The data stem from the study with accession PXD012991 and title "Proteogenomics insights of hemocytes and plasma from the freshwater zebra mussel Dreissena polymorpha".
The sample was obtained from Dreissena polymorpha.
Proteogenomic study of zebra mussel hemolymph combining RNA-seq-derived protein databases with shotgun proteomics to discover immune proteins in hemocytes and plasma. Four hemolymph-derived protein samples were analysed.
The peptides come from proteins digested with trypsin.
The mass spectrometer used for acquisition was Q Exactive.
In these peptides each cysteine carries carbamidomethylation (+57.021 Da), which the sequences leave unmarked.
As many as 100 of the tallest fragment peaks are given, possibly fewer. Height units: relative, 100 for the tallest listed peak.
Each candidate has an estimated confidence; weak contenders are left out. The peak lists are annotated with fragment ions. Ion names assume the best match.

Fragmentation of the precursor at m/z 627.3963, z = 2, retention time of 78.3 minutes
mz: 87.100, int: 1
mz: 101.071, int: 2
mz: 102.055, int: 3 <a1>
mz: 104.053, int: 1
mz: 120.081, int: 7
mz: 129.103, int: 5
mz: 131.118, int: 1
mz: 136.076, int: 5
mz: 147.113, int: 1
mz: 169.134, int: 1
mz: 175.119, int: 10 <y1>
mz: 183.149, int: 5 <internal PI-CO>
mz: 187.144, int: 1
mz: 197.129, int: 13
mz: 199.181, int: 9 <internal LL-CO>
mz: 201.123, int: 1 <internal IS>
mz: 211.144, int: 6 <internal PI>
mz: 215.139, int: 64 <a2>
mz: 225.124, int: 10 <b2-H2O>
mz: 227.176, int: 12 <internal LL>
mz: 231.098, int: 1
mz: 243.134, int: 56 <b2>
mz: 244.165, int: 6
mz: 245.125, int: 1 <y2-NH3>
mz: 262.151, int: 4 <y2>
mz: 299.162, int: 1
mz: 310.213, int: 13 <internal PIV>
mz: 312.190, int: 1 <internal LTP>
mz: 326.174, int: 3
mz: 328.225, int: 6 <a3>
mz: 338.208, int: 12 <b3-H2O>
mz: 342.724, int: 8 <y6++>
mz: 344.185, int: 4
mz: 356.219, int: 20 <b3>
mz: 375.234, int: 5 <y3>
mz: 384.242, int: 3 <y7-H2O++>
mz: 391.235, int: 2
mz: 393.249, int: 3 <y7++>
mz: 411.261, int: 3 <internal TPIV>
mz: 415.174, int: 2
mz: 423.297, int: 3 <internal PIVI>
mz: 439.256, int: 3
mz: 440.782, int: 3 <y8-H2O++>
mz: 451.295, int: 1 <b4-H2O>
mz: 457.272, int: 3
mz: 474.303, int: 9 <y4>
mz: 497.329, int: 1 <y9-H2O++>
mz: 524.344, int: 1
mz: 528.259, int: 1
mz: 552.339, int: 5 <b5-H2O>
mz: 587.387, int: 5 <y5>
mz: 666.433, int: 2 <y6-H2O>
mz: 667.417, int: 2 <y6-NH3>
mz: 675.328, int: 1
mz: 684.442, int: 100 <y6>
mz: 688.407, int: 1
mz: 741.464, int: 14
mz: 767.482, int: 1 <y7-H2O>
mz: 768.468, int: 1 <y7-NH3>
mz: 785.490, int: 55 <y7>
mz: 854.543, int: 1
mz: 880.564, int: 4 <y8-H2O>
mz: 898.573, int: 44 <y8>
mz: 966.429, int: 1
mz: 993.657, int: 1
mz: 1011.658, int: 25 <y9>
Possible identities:
* ELLLTPIVISR [99%]
Chemical formula: C58H104N14O16 | Calculated monoisotopic mass: 1252.7755 Da | Error: +2.1 ppm | Explained intensity: 86% | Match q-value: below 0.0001 | Neutral mass: 1252.778 Da | Residues the ladder does not order: E1-L2